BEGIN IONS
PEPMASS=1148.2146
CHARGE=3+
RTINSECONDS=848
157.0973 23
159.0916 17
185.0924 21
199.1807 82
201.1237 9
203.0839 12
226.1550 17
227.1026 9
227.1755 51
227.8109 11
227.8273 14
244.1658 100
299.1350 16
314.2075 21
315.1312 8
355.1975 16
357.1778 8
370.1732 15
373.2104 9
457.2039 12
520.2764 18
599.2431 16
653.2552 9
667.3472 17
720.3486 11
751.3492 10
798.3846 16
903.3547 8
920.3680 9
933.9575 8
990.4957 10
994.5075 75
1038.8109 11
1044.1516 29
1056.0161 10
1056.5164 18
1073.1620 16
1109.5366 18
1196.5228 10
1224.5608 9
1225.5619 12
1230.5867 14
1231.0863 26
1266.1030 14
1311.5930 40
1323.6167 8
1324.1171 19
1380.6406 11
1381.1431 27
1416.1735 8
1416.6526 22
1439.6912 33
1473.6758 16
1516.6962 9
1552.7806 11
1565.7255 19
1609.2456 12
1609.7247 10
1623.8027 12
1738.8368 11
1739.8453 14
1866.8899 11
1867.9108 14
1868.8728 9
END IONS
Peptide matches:
1) LISPSNANDAYWMIQDAIKSDDPVMFFEPK - secure, 99%
Modifications: none
Molecular formula: C156H232N36O48S2
Share of listed intensity explained: 79%
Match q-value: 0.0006
Stretches of unproven order: S5-A7, Y11-W12, P23-V24, P29-K30
Fragment assignments: y2 (244.17) | y3 (373.21) | y4 (520.28) | y5 (667.35) | y6 (798.38) | y8 (994.51) | y9 (1109.54) | y10 (1224.56) | y11 (1311.59) | y12 (1439.69) | y12^2 (720.35) | y13 (1552.78) | y14 (1623.80) | y15 (1738.84) | y16 (1866.89) | y16^2 (933.96) | y17^2 (990.50) | y18^2 (1056.02) | y20^2 (1230.59) | y21^2 (1266.10) | y22^2 (1323.62) | y23^2 (1380.64) | y26^2 (1516.70) | b2 (227.18) | b3 (314.21) | y2-H2O (226.16) | y3-H2O (355.20) | a2 (199.18) | internal-SP-CO (157.10) | internal-SP (185.09) | internal-IS (201.12) | internal-EP (227.10) | internal-PSN (299.14) | internal-QDA (315.13) | internal-IQD (357.18) | internal-PSNA (370.17) | internal-PSNAND (599.24) | internal-PVMFFE (751.35) | W immonium (159.09) | y18^2+i (1056.52) | y10+i (1225.56) | y20^2+i (1231.09) | y22^2+i (1324.12) | y23^2+i (1381.14) | y15+i (1739.85)

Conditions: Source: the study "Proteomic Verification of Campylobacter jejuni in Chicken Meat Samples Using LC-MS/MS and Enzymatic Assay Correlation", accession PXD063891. Sample details: material: bacterial colonies isolated from retail chicken meat; medium: selective agar, microaerobic, 37 °C; extract: whole-cell lysate, in-gel trypsin digest. The digestion used trypsin. Run on Orbitrap Exploris 240.